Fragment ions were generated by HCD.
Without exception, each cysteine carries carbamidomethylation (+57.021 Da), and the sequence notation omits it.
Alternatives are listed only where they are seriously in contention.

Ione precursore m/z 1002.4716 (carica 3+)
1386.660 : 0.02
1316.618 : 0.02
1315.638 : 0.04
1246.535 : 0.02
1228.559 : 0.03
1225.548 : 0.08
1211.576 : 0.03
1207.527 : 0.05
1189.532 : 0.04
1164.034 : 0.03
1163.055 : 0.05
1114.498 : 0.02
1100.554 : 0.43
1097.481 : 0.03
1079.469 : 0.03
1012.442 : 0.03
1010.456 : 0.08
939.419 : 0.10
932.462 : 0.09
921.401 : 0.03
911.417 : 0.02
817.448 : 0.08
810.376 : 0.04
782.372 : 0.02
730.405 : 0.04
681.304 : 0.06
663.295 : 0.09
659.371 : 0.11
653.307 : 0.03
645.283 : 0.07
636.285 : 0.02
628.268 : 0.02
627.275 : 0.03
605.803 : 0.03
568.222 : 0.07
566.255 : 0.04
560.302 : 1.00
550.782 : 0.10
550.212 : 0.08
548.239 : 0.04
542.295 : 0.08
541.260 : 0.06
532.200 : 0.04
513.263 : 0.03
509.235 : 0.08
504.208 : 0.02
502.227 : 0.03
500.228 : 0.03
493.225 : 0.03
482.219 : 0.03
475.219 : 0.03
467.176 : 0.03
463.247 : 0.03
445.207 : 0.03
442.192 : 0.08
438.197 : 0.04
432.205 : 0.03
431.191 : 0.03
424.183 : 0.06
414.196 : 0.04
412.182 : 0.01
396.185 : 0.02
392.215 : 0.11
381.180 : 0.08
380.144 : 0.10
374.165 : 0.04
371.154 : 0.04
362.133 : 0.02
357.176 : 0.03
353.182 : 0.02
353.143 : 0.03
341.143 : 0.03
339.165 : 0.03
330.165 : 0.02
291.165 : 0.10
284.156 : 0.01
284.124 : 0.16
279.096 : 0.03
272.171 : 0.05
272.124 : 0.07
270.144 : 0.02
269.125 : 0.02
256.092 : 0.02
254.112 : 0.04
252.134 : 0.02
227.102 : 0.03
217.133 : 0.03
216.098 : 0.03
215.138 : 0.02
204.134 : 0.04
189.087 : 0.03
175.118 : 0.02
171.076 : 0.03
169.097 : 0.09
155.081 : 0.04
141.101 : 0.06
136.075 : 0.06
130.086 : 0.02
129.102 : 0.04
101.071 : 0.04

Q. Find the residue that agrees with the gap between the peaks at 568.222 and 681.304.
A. A difference of 113.082 is observed; it matches leucine or isoleucine (L/I), residue mass 113.084.

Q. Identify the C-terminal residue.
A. Lysine [K].

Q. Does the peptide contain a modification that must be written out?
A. Negative.

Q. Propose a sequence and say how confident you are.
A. TSTYDLPGPEGAGPFEASQPADSAVPATSGK (0.99)

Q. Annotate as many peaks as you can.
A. 204.134 y2 | 291.165 y3 | 392.215 y4 | 463.247 y5 | 560.302 y6 | 659.371 y7 | 730.405 y8 | 817.448 y9 | 932.462 y10 | 1100.554 y12 | 550.782 y12 2+ | 1315.638 y14 | 1386.660 y15 | 1163.055 y25 2+ | 189.087 b2 | 568.222 b5 | 681.304 b6 | 1189.532 b12 | 1246.535 b13 | 129.102 y1-H2O | 130.086 y1-NH3 | 542.295 y6-H2O | 1211.576 y13-NH3 | 605.803 y13-H2O 2+ | 171.076 b2-H2O | 272.124 b3-H2O | 550.212 b5-H2O | 663.295 b6-H2O | 1228.559 b13-H2O | 653.307 a6 | 141.101 int PA-CO | 155.081 int PG | 169.097 int PA | 216.098 int SQ | 227.102 int PE | 252.134 int PGP | 270.144 int PAT | 279.096 int YD | 284.124 int GPE | 341.143 int GPEG | 357.176 int PATS | 362.133 int TYD-H2O | 371.154 int PADS | 380.144 int TYD | 412.182 int QPAD | 414.196 int PATSG | 431.191 int GPFE | 438.197 int PGPEG | 442.192 int PADSA | 445.207 int PFEA | 467.176 int STYD | 493.225 int TYDL | 509.235 int PGPEGA | 541.260 int PADSAV | 101.071 imm. Q | 136.075 imm. Y

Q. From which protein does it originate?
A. Microtubule-associated protein 1A (MAP1A, P78559), residues 770 to 800.

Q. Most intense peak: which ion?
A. Identity of m/z 560.302: y6 - the last 6 residues (PATSGK), charge 1+.